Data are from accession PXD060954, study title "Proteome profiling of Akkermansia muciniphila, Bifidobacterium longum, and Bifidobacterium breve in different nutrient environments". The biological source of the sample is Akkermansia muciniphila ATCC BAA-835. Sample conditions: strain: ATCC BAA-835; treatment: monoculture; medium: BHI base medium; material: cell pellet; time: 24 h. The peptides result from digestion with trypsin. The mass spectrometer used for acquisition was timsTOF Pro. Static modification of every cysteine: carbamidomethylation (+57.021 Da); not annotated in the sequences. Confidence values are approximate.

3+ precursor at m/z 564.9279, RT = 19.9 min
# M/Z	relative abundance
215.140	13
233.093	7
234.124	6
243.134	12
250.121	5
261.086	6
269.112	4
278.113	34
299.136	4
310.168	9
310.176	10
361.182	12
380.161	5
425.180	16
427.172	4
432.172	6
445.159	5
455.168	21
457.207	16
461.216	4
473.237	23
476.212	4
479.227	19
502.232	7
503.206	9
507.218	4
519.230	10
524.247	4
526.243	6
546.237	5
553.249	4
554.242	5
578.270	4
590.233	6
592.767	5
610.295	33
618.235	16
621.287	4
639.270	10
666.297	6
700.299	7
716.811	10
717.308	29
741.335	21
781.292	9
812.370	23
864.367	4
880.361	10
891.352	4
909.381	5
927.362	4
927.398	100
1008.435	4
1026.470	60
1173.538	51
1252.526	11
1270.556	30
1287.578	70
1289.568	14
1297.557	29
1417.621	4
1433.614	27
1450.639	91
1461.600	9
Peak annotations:
* 310.176 = y2
* 473.237 = y3
* 610.295 = y4
* 741.335 = y5
* 812.370 = y6
* 927.398 = y7
* 1026.470 = y8
* 1173.538 = y9
* 1287.578 = y10
* 1450.639 = y11
* 243.134 = b2
* 909.381 = y7-H2O
* 578.270 = y9-H2O²⁺
* 1270.556 = y10-NH3
* 1433.614 = y11-NH3
* 716.811 = y11-H2O²⁺
* 717.308 = y11-NH3²⁺
* 502.232 = b4-H2O
* 503.206 = b4-NH3
* 864.367 = b7-NH3
* 215.140 = a2
* 278.113 = internal YN
* 425.180 = internal YNF
* 432.172 = internal MHY
* 455.168 = internal DAMH
* 476.212 = internal NFVD
* 524.247 = internal YNFV
Candidate sequences:
#1 EIYNFVDAMHYYK (about even, 60%)
#2 ELYNFVDAMHYYK (less likely, 35%)
The sequence fits with Ile and with Leu.